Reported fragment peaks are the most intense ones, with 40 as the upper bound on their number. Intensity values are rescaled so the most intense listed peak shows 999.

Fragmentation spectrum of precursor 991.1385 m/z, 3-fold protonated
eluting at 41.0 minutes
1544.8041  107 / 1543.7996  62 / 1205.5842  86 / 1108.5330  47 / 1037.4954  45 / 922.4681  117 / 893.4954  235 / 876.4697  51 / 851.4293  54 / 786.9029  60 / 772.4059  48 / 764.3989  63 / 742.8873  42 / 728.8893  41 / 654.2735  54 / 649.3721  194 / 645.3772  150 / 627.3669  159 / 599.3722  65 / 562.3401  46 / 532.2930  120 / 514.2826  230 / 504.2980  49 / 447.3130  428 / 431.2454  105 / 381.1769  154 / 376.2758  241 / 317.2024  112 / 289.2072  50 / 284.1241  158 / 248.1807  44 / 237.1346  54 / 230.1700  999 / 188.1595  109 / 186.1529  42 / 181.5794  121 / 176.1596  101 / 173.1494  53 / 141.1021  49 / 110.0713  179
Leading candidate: [TMT6plex]-SNTLPRSNTS[Phospho]SGASPPADASDSDAK[TMT6plex] [25%]; alternatively [TMT6plex]-SNTLPRSNTSS[Phospho]GASPPADASDSDAK[TMT6plex] [25%]; alternatively [TMT6plex]-SNTLPRS[Phospho]NTSSGASPPADASDSDAK[TMT6plex] [20%]; alternatively [TMT6plex]-SNTLPRSNT[Phospho]SSGASPPADASDSDAK[TMT6plex] [15%]
Labelled peaks (top candidate):
376.28  y1
447.31  y2
562.34  y3
649.37  y4
764.40  y5
851.43  y6
922.47  y7
1037.50  y8
1108.53  y9
1205.58  y10
317.20  b1
431.25  b2
532.29  b3
645.38  b4
514.28  b3-18
627.37  b4-18
742.89  b13-98^2
289.21  a1
504.30  a3
284.12  PAD internal
381.18  PPAD internal
230.17  tag ion

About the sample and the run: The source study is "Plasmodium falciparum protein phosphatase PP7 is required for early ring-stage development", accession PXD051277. This one is from Plasmodium falciparum 3D7. Sample conditions: strain: 3D7 DiCre PP7-HA:loxP; material: schizonts (saponin-lysed parasite pellet); medium: RPMI 1640 with Albumax II in human erythrocytes; extract: SMOAC phosphopeptide enrichment, basic reversed-phase fractionation; tmt channels: vehicle (DMSO) vs rapamycin-induced PP7 disruption, 5 each; fraction: fraction 4. The protease here was trypsin. The fragmentation method was HCD, and the measurements were made on Orbitrap Eclipse.